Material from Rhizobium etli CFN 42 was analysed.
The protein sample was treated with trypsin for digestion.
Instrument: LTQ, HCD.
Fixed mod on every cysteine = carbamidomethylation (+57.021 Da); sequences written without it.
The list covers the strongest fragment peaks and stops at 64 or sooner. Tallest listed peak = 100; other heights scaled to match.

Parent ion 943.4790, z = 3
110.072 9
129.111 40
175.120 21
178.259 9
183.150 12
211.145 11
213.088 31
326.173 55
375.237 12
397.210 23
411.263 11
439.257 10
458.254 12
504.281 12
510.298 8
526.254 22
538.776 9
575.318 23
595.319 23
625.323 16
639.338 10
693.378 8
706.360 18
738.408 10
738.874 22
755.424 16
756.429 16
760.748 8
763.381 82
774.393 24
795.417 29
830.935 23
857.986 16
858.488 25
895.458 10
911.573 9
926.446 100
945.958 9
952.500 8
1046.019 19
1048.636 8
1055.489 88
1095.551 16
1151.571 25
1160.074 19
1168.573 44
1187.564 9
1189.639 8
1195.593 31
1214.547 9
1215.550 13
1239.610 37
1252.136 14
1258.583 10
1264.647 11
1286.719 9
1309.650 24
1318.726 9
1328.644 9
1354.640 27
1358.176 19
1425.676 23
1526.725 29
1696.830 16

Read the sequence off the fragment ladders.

A precursor at m/z 943.4790 with charge 3+ means a neutral mass of 2827.415 Da.

y ladder, starting at 19.018 for water plus a proton, read from the C-terminus:
y1 175.120: +156.102 = R
y3 375.237: +200.117 = tentatively L/I + S, or T + V, order unknown
y4 504.281: +129.044 = E
y5 575.318: +71.037 = A
y6 706.360: +131.042 = M
y7 763.381: +57.021 = G
y8 926.446: +163.065 = Y
y9 1055.489: +129.043 = E
y10 1168.573: +113.084 = L/I
y11 1239.610: +71.037 = A
y12 1354.640: +115.030 = D
y13 1425.676: +71.036 = A
y14 1526.725: +101.049 = T
y16 1696.830: +170.105 = tentatively A + V, or G + L/I, order unknown
What is left from the last y ion to MH+: 1131.59 = an unresolved gap

b ions read from the N-terminal end; the starting point is a proton (1.007):
b2 211.145: +210.138 = tentatively L/I + P, order unknown
b3 326.173: +115.028 = D
b4 439.257: +113.084 = L/I
b5 510.298: +71.041 = A
b6 639.338: +129.040 = E
b7 738.408: +99.070 = V
b ion 1189.639: +451.231 = an unresolved gap

From b 738.408, y 1696.830 and the neutral mass: 394.19 = an unresolved gap
From b 1189.639, y 1696.830 and the neutral mass: 57.04 = G
From b 1189.639, y 1526.725 and the neutral mass: 113.07 = L/I

Putting the steps together: [210.138 Da]DLAEV[394.19 Da]GLTADALEYGMAE[200.117 Da]R. This is not a full sequence. Each L may be isoleucine.

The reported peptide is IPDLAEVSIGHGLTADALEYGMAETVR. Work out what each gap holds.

The gap of 210.138 is IP, calculated 210.137.
The gap of 394.19 is SIGH, calculated 394.196.
The gap of 200.117 is TV, calculated 200.116.
Peptide mass: 2827.406 Da (calculated).

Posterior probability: 0.99
What each peak is: 175.120 y1, 375.237 y3, 504.281 y4, 575.318 y5, 706.360 y6, 763.381 y7, 926.446 y8, 1055.489 y9, 1168.573 y10, 1239.610 y11, 1354.640 y12, 1425.676 y13, 1526.725 y14, 1696.830 y16, 945.958 y18++, 1046.019 y20++, 1095.551 y21++, 1160.074 y22++, 1195.593 y23++, 1252.136 y24++, 1309.650 y25++, 1358.176 y26++, 211.145 b2, 326.173 b3, 439.257 b4, 510.298 b5, 639.338 b6, 738.408 b7, 1189.639 b12, 595.319 b12++, 795.417 b16++, 830.935 b17++, 1151.571 y22-NH3++, 693.378 b14-H2O++, 183.150 a2, 411.263 a4, 213.088 PD internal, 397.210 PDLA internal, 526.254 PDLAE internal, 625.323 PDLAEV internal, 110.072 imm H